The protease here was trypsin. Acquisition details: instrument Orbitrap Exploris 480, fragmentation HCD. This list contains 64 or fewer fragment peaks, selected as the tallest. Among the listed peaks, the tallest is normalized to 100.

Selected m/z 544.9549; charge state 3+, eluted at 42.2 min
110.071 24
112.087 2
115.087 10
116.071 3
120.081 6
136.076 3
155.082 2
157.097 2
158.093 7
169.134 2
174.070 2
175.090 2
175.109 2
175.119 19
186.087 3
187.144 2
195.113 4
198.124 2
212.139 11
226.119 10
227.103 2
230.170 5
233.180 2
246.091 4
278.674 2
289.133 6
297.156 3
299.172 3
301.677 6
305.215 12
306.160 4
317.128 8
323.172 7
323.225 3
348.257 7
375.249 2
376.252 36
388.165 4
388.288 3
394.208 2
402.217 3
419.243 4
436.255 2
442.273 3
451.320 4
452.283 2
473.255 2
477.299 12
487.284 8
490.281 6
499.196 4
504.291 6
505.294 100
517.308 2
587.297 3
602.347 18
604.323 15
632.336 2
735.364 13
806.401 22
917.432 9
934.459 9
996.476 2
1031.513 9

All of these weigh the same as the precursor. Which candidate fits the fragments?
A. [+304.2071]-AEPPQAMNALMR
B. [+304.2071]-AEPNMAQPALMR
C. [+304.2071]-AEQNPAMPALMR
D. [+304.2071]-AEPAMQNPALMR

Which one? A, [+304.2071]-AEPPQAMNALMR.

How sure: confident, 99%
Ion assignments: 112.087 immonium R-NH3, 158.093 y(1)-NH3, 175.119 y(1), 186.087 internal NA, 195.113 internal PP, 198.124 internal PQ-CO, 226.119 internal PQ, 227.103 internal EP, 246.091 internal MN, 289.133 y(2)-NH3, 297.156 internal PQA, 299.172 internal NAL, 305.215 intact tag, 306.160 y(2), 317.128 internal AMN, 323.172 internal PPQ, 348.257 a(1), 376.252 b(1), 388.165 internal AMNA, 394.208 internal PPQA, 402.217 y(3)-NH3, 419.243 y(3), 473.255 y(4)-NH3, 477.299 a(2), 487.284 b(2)-H2O, 490.281 y(4), 505.294 b(2), 587.297 y(5)-NH3, 602.347 b(3), 604.323 y(5), 735.364 y(6), 806.401 y(7), 917.432 y(8)-NH3, 934.459 y(8), 1031.513 y(9)